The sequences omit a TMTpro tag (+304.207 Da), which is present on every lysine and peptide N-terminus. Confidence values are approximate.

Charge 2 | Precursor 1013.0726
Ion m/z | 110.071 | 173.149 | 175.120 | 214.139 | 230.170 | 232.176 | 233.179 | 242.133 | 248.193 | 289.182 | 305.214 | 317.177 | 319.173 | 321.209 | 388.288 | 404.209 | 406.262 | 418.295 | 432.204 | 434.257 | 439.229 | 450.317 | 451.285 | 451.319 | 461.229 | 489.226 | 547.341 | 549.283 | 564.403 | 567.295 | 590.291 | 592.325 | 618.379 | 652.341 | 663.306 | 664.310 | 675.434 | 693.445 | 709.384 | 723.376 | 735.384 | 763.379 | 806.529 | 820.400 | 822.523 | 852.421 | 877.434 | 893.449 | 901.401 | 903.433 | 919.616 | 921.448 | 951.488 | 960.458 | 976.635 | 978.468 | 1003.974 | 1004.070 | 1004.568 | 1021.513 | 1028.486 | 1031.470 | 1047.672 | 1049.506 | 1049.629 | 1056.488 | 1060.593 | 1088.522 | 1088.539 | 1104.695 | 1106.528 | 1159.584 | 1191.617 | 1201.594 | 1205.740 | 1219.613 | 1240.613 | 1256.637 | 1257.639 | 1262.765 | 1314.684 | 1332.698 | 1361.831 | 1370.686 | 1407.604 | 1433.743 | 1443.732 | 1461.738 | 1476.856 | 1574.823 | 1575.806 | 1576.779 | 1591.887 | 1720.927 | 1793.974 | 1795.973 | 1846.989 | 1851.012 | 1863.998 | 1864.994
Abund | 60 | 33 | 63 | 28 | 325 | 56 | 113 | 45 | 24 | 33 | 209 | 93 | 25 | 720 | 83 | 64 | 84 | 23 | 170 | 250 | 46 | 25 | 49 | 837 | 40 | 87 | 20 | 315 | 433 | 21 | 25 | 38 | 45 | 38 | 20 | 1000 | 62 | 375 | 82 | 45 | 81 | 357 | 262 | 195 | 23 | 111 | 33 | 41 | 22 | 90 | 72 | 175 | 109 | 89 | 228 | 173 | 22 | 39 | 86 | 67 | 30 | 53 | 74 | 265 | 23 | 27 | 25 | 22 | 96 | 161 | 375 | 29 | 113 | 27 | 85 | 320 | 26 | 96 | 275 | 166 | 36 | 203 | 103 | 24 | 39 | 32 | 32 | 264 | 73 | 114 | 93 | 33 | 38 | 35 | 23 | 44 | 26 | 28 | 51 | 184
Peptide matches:
1. EDDVGTGAGLLEIK | almost certain
Molecular formula: C76[13C]14H151N17[15N]4O30
Calculated mass: 2024.1287 Da
Bonds covered: 13 of 13
Taxon: Mus musculus
Assigned peaks:
451.319 y1
564.403 y2
693.445 y3
806.529 y4
919.616 y5
976.635 y6
1047.672 y7
1104.695 y8
1205.740 y9
1262.765 y10
1361.831 y11
1476.856 y12
1591.887 y13
434.257 b1
549.283 b2
664.310 b3
763.379 b4
820.400 b5
921.448 b6
978.468 b7
1049.506 b8
1106.528 b9
1219.613 b10
1332.698 b11
1461.738 b12
1574.823 b13
675.434 y3-H2O
903.433 b6-H2O
960.458 b7-H2O
1088.522 b9-H2O
1201.594 b10-H2O
1314.684 b11-H2O
1443.732 b12-H2O
406.262 a1
735.384 a4
893.449 a6
1021.513 a8
1191.617 a10
1433.743 a12
1004.070 parent-H2O²⁺
305.214 cleaved tag
1004.568 parent-H2O²⁺ 13C

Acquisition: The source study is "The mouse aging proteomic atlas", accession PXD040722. Sample species: Mus musculus. Sample details: strain: C57BL/6J; genotype: wild type; mixed in run: ages 6, 15, 24 and 30 months. The peptides result from digestion with trypsin. Data acquired on Orbitrap Fusion Lumos.